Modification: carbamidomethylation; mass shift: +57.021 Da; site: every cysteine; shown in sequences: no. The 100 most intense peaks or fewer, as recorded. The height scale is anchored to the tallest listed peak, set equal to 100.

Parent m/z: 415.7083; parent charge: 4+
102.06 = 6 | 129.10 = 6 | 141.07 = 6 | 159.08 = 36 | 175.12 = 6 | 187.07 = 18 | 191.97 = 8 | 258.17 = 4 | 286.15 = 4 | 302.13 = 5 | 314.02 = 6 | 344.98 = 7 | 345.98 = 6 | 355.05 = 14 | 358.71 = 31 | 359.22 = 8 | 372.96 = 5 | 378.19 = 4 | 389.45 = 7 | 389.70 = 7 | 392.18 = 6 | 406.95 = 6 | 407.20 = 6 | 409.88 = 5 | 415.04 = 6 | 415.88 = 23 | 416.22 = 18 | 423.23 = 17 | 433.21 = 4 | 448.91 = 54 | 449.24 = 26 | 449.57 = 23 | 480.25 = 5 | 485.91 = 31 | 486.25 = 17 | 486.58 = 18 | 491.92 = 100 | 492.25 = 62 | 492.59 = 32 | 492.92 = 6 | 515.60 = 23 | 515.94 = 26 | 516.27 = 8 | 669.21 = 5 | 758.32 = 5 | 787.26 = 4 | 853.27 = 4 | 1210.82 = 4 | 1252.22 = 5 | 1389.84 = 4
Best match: DAEVERDEERKQR - 0.99
Calculated mass: 1658.7972 Da | Error: +4.1 ppm | From protein: Myosin-14 (MYH14, Q7Z406) | Taxon: Homo sapiens
Fragment assignments:
m/z 175.12: y1
m/z 358.71: y5++
m/z 423.23: y6++
m/z 448.91: y10+++
m/z 491.92: y11+++
m/z 515.60: y12+++
m/z 187.07: b2
m/z 286.15: y2-NH3
m/z 159.08: a2
m/z 102.06: immonium E
m/z 359.22: y5++ isotope
m/z 449.24: y10+++ isotope
m/z 492.25: y11+++ isotope
m/z 492.59: y11+++ 2nd isotope
m/z 492.92: y11+++ 3rd isotope
m/z 515.94: y12+++ isotope
m/z 516.27: y12+++ 2nd isotope

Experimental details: Sample organism: Homo sapiens. The digesting enzyme was trypsin. Tandem mass spectra were obtained by HCD.